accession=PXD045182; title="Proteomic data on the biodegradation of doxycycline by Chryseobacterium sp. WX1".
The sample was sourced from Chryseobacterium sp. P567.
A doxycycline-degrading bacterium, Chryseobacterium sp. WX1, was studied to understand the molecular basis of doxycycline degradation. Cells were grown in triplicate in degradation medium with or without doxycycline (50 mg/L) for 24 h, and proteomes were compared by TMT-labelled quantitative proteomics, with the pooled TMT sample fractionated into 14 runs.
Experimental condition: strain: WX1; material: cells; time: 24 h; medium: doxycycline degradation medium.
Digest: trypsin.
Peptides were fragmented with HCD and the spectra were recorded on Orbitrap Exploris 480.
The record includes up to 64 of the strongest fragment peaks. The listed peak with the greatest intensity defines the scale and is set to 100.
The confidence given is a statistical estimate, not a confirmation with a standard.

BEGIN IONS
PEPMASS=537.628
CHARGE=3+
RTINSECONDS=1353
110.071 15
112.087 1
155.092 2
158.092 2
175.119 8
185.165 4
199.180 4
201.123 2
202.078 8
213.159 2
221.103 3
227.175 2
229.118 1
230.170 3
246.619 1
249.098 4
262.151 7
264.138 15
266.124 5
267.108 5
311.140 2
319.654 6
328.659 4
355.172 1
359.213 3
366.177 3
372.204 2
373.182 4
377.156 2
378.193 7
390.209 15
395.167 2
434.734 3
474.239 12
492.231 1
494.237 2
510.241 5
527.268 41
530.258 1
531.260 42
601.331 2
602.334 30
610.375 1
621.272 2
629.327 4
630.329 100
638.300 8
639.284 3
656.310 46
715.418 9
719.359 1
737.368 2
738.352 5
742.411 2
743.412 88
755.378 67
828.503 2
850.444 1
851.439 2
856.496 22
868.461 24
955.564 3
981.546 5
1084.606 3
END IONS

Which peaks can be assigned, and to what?
m/z 175.119: y(1)
m/z 262.151: y(2)
m/z 390.209: y(3)
m/z 527.268: y(4)
m/z 264.138: y(4)^2
m/z 656.310: y(5)
m/z 328.659: y(5)^2
m/z 755.378: y(6)
m/z 378.193: y(6)^2
m/z 868.461: y(7)
m/z 434.734: y(7)^2
m/z 981.546: y(8)
m/z 359.213: b(1)
m/z 474.239: b(2)
m/z 531.260: b(3)
m/z 630.329: b(4)
m/z 743.412: b(5)
m/z 856.496: b(6)
m/z 955.564: b(7)
m/z 1084.606: b(8)
m/z 158.092: y(1)-NH3
m/z 373.182: y(3)-NH3
m/z 510.241: y(4)-NH3
m/z 638.300: y(5)-H2O
m/z 639.284: y(5)-NH3
m/z 319.654: y(5)-H2O^2
m/z 737.368: y(6)-H2O
m/z 738.352: y(6)-NH3
m/z 850.444: y(7)-H2O
m/z 851.439: y(7)-NH3
m/z 602.334: b(9)-H2O^2
m/z 715.418: a(5)
m/z 828.503: a(6)
m/z 185.165: internal-VL-CO
m/z 199.180: internal-LI-CO
m/z 201.123: internal-VE-CO
m/z 213.159: internal-VL
m/z 227.175: internal-LI
m/z 229.118: internal-VE
m/z 249.098: internal-EH-H2O
m/z 266.124: internal-HQ
m/z 267.108: internal-EH
m/z 366.177: internal-VEH
m/z 377.156: internal-EHQ-H2O
m/z 395.167: internal-EHQ
m/z 494.237: internal-VEHQ
m/z 110.071: imm. H
m/z 112.087: imm. R-NH3
m/z 230.170: cleaved tag

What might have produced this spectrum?
[TMT6plex]-EN[Deamidated]GVLIVEHQSR (prob. 99%)

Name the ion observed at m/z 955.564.
For m/z 955.564, the assignment is b(7): the first 7 residues (ENGVLIV), charge 1+.